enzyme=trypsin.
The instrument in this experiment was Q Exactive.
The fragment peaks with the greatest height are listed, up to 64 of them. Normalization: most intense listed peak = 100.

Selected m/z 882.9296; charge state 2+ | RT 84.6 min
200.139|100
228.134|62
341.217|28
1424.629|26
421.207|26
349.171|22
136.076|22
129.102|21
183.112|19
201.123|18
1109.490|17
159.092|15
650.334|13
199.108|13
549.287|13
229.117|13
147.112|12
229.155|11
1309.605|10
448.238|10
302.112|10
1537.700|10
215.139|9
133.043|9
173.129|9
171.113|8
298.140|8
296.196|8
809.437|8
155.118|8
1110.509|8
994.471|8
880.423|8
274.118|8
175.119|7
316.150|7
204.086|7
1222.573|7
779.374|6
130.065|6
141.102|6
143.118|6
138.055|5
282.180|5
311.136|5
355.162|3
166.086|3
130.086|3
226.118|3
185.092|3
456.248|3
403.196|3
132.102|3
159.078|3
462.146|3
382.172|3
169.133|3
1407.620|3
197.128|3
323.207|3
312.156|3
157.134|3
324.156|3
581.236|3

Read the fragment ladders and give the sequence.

The precursor is at m/z 882.9296, its charge is 2+, and its neutral mass is 1763.845 Da.

Here is the y series, read from the C-terminus and starting from water plus a proton (19.018):
y1 147.112: +128.094 = K
y3 349.171: +202.059 = a gap, perhaps A + M, or D + S
y4 448.238: +99.067 = V
y5 549.287: +101.049 = T
y6 650.334: +101.047 = T
y7 779.374: +129.040 = E
y8 880.423: +101.049 = T
y9 994.471: +114.048 = N
y10 1109.490: +115.019 = D
y11 1222.573: +113.083 = L/I
y12 1309.605: +87.032 = S
y13 1424.629: +115.024 = D
The gap from the last y ion to the whole peptide (MH+) is 340.22, which corresponds to an unread stretch

Take a proton (1.007) as the start and read the b series from the N-terminus:
b2 228.134: +227.127 = a gap, perhaps A + R, or L/I + N, or Q + V
b3 341.217: +113.083 = L/I
b4 456.248: +115.031 = D

What the steps support is {227.127}LDSLDNTETTV{202.059}K; they leave the rest open. Leu and Ile weigh the same, so both are written L.

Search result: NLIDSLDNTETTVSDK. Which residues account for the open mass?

NL accounts for the 227.127 gap (calc. 227.127).
SD accounts for the 202.059 gap (calc. 202.059).
Calculated mass 1763.843 Da; observed 1763.845 Da.

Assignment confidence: confident
Peak annotations:
y(1)-H2O	129.102
y(1)-NH3	130.086
y(1)	147.112
internal-SL-CO	173.129
internal-SL-H2O	183.112
a(2)	200.139
internal-SL	201.123
b(2)	228.134
internal-ID	229.117
internal-IDS-H2O	298.140
internal-IDS	316.150
b(3)-H2O	323.207
b(3)	341.217
y(3)	349.171
y(4)	448.238
b(4)	456.248
y(5)	549.287
y(6)	650.334
y(7)	779.374
y(8)	880.423
y(9)	994.471
y(10)	1109.490
y(11)	1222.573
y(12)	1309.605
y(13)-NH3	1407.620
y(13)	1424.629